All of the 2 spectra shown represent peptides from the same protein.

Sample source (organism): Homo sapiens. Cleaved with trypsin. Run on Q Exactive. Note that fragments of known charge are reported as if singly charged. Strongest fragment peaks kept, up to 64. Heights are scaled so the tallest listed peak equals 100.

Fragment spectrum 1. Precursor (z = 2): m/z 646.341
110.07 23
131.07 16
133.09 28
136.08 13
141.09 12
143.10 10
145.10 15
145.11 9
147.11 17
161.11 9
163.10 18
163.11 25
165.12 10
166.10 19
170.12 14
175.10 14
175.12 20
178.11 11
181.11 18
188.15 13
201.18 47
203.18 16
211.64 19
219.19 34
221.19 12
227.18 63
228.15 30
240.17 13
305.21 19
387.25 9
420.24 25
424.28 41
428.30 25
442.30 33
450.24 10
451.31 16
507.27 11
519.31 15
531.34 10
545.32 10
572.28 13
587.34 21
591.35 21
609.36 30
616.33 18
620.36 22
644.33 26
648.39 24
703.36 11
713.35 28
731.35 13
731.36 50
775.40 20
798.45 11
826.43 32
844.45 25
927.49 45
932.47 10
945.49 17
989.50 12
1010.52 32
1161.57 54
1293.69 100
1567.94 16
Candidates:
* [iTRAQ8plex]-DSHSLTTNI 98%
Identified fragments: 110.07 imm. H, 305.21 cleaved tag, 420.24 b(1), 507.27 b(2), 572.28 b(8)-17^2, 616.33 a(3), 644.33 b(3), 703.36 a(4), 713.35 b(4)-18, 731.36 b(4), 826.43 b(5)-18, 844.45 b(5), 927.49 b(6)-18, 945.49 b(6)

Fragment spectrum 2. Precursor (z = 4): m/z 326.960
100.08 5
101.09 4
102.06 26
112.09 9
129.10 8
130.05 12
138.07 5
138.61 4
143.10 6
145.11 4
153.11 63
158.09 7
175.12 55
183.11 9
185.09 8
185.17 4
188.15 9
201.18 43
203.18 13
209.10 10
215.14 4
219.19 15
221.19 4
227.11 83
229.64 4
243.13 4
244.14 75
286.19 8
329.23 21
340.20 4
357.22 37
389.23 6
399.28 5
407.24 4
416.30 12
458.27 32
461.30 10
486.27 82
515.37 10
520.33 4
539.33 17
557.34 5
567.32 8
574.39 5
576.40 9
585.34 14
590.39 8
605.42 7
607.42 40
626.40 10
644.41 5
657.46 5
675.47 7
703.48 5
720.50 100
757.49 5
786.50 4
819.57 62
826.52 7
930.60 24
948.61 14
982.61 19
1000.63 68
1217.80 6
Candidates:
* SRIEVLK[iTRAQ8plex]R 99%
Identified fragments: 102.06 imm. E, 112.09 imm. R-17, 158.09 y(1)-17, 175.12 y(1), 215.14 int(IE-28), 227.11 b(2)-17, 243.13 int(IE), 244.14 b(2), 329.23 a(3), 340.20 b(3)-17, 357.22 b(3), 458.27 a(4), 486.27 b(4), 557.34 a(5), 567.32 b(5)-18, 585.34 b(5), 590.39 y(2)-17, 607.42 y(2), 703.48 y(3)-17, 720.50 y(3), 819.57 y(4), 930.60 y(5)-18, 948.61 y(5), 1217.80 y(7)

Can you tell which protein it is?
Fibrinogen alpha chain (FGA, P02671).

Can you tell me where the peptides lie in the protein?
DSHSLTTNI (101-109), SRIEVLKR (136-143).

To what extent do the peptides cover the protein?
17 of 866 residues; coverage 2%.